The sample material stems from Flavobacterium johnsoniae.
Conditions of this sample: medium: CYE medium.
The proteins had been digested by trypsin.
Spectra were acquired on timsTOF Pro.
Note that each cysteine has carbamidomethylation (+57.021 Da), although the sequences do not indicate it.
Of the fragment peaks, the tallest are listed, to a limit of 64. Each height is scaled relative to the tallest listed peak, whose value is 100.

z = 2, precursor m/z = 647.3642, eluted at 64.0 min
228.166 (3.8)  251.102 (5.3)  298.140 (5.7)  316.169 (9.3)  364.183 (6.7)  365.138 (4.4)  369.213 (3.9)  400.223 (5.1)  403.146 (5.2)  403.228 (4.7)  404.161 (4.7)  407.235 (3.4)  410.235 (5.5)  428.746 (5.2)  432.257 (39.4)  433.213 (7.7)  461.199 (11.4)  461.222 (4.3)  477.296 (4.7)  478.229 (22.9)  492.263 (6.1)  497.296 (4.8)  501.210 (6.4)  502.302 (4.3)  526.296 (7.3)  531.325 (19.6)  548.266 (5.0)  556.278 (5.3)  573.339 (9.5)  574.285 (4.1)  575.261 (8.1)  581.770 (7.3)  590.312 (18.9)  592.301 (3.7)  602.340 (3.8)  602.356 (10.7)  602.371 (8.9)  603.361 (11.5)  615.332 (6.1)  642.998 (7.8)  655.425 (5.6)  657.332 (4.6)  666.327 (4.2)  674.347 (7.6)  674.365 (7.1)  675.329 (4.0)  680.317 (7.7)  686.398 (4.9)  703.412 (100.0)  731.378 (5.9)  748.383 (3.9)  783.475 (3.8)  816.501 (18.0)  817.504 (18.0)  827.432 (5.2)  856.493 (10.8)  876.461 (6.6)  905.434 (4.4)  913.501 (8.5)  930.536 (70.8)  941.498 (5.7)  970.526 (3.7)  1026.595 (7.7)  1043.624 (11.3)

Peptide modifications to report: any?
No, none.

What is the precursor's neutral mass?
M = (m/z − 1.00728) × 2 = 1292.714 Da.

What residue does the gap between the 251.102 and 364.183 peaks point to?
gap=113.081; residue=leucine or isoleucine (L/I); residue mass=113.084

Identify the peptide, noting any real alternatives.
SYLNLTAVGVTR
Probability: 99%
Other contenders: none found

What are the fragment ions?
251.102 is b2; 364.183 is b3; 432.257 is y4; 461.199 is b4-NH3; 478.229 is b4; 531.325 is y5; 574.285 is b5-NH3; 602.356 is y6; 674.347 is b6-H2O; 675.329 is b6-NH3; 703.412 is y7; 816.501 is y8; 817.504 is y8+i; 913.501 is y9-NH3; 930.536 is y9; 1026.595 is y10-NH3; 1043.624 is y10

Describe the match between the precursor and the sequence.
Theoretical m/z 647.3617; mass error +3.9 ppm.

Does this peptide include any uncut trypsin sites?
There are none.